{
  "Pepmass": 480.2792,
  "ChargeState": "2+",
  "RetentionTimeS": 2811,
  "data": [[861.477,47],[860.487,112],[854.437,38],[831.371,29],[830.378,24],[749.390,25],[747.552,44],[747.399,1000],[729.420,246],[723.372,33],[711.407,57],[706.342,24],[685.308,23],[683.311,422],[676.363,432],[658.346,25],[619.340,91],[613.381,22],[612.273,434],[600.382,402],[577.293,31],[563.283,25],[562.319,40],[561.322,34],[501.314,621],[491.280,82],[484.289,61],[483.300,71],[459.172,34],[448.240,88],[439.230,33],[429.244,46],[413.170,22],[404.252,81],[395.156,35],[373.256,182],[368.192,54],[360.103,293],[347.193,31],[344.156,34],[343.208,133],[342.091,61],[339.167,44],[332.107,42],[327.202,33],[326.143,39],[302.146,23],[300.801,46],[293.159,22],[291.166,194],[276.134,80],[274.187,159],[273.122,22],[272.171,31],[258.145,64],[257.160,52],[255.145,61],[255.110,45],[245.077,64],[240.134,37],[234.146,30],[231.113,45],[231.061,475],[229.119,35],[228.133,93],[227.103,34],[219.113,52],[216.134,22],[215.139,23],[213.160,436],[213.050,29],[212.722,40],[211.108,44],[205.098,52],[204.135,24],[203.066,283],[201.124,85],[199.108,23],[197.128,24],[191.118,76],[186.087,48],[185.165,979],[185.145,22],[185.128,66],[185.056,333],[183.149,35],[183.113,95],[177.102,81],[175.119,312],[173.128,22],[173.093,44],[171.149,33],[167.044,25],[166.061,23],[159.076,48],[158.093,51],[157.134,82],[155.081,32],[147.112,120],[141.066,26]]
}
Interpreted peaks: 147.112 [y1]; 234.146 [y2]; 291.166 [y3]; 404.252 [y4]; 491.280 [y5]; 562.319 [y6]; 619.340 [y7]; 676.363 [y8]; 747.399 [y9]; 860.487 [y10]; 213.160 [b2]; 216.134 [y2-H2O]; 658.346 [y8-H2O]; 185.165 [a2]; 186.087 [AGG internal]; 240.134 [SIG-H2O internal]; 258.145 [SIG internal]
Candidate: VLAGGASIGSK - 99%
Formula: C41H74N12O14; Mass error: -0.9 ppm; Intensity explained: 34%; Cleavages seen: 10 of 10; Source protein: Solute carrier organic anion transporter family member 2B1 (Slco2b1, Q9JHI3); Precursor neutral mass: 958.544 Da
Further peaks fit a co-eluting peptide: DDEVQVVR (2+), giving 175.119 [y1]; 231.061 [b2]; 274.187 [y2]; 360.103 [b3]; 373.256 [y3]; 459.172 [b4]; 501.314 [y4]; 600.382 [y5]; 729.420 [y6]

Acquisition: Sample source (organism): Rattus norvegicus. Recorded for this sample: strain: Sprague-Dawley; material: liver; treatment: none (standard diet alone); dose: 0 mg/kg body weight; medium: standard diet; time: 12 weeks. Enzymatic digestion was performed using trypsin. Measured on Q Exactive (HCD).